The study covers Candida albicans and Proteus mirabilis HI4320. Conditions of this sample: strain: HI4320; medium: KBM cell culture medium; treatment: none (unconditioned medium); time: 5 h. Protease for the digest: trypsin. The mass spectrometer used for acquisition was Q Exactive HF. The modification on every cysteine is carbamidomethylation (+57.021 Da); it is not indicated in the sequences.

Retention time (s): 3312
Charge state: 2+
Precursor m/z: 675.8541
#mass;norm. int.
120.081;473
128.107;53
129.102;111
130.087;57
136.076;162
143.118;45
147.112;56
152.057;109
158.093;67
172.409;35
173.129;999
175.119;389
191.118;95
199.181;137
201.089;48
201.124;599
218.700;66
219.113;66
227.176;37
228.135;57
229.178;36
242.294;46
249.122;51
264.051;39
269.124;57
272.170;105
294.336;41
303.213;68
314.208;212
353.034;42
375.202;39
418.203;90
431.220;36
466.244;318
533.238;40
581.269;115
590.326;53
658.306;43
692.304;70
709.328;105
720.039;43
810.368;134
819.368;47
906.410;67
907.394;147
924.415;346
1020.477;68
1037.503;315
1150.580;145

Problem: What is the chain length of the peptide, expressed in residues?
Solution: Number of residues: 11.

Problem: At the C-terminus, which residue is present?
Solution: That is arginine (R).

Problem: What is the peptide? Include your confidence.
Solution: SIILNTQDYQR
Confidence in the match: 99%

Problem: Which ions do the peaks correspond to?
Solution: 175.119 y1 | 466.244 y3 | 581.269 y4 | 709.328 y5 | 810.368 y6 | 924.415 y7 | 1037.503 y8 | 1150.580 y9 | 201.124 b2 | 314.208 b3 | 158.093 y1-NH3 | 692.304 y5-NH3 | 906.410 y7-H2O | 907.394 y7-NH3 | 1020.477 y8-NH3 | 173.129 a2 | 199.181 int II-CO | 227.176 int II | 228.135 int LN | 136.076 immonium Y

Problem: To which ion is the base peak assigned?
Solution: The ion at m/z 173.129 is a2, corresponding to the first 2 residues (SI), charge 1+, minus CO.

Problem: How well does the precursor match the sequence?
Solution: Theoretical m/z = 675.8542, thus error = -0.2 ppm.